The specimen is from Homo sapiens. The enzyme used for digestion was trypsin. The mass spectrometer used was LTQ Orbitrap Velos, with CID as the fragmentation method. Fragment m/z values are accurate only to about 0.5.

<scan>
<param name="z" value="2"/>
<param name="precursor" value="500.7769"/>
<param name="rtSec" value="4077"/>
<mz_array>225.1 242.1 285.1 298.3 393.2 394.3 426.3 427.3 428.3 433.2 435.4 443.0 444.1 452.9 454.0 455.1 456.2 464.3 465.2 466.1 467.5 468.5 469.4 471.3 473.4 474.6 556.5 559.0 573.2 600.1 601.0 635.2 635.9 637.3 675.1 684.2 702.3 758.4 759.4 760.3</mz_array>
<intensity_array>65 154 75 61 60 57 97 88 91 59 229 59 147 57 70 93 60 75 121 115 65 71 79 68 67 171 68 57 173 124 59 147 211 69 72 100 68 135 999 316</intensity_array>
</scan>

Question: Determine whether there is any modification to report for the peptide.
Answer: Yes, this peptide carries a heavy SILAC label on R8.

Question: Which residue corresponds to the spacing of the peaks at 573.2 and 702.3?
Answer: Gap 129.1: glutamate (E), residue mass 129.0.

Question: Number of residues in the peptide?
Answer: Residue count: 8.

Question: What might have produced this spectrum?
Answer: LQGEFQLR(+10) (99%)

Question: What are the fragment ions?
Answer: 225.1 b2-NH3, 242.1 b2, 298.3 y2, 426.3 y3, 428.3 b4, 435.4 y7-H2O++, 444.1 y7++, 573.2 y4, 684.2 y5-H2O, 702.3 y5, 759.4 y6, 760.3 y6 M+1

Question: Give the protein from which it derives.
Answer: Cytoplasmic dynein 1 heavy chain 1 (DYNC1H1, Q14204), residues 3734 to 3741.

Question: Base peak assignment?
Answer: m/z 759.4 is identified as y6, representing the last 6 residues (GEFQLR), charge 1+.